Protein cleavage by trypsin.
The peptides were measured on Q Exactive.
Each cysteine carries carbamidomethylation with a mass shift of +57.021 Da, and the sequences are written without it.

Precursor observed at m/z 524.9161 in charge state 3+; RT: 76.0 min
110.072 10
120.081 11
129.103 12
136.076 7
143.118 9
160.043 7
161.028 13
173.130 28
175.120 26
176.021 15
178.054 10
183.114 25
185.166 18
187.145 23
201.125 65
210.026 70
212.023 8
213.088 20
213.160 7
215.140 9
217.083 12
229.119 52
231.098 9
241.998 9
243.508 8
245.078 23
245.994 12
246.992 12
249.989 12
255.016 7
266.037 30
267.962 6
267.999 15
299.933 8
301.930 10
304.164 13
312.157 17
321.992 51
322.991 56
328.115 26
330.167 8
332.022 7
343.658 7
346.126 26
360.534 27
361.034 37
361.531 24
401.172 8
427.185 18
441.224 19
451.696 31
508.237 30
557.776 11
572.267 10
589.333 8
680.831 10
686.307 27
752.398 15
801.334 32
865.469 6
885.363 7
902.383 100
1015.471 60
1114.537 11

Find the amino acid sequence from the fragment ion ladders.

Given a precursor m/z of 524.9161 and a charge of 3+, the neutral mass equals 1571.726 Da.

The y ions, taken from the C-terminus, build up from water plus a proton (19.018):
y1 175.120: +156.102 = R
y2 304.164: +129.044 = E
y3 441.224: +137.060 = H
y4 572.267: +131.043 = M
y5 686.307: +114.040 = N
y6 801.334: +115.027 = D
y7 902.383: +101.049 = T
y8 1015.471: +113.088 = L/I
y9 1114.537: +99.066 = V
MH+ exceeds the last y ion by 458.20, corresponding to a gap, left open

The steps fix [458.20]VLTDNMHER, where a mass stands for residues that they leave open. Mass does not tell L from I, so L stands for either.

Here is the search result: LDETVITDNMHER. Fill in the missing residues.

458.20 Da is LDET, whose residues add up to 458.201.
Calculated mass 1571.725 Da; observed 1571.726 Da.

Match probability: 98%
Peaks accounted for:
- 902.38: y7
- 201.13: a2
- 1015.47: y8
- 229.12: b2
- 801.33: y6
- 451.70: y7++
- 508.24: y8++
- 686.31: y5
- 328.12: internal-DET-H2O
- 346.13: internal-DET
- 175.12: y1
- 441.22: y3
- 304.16: y2
- 1114.54: y9
- 557.78: y9++
- 110.07: immonium H
- 572.27: y4
- 330.17: a3
- 401.17: y6++
- 343.66: y5++
- 885.36: y7-NH3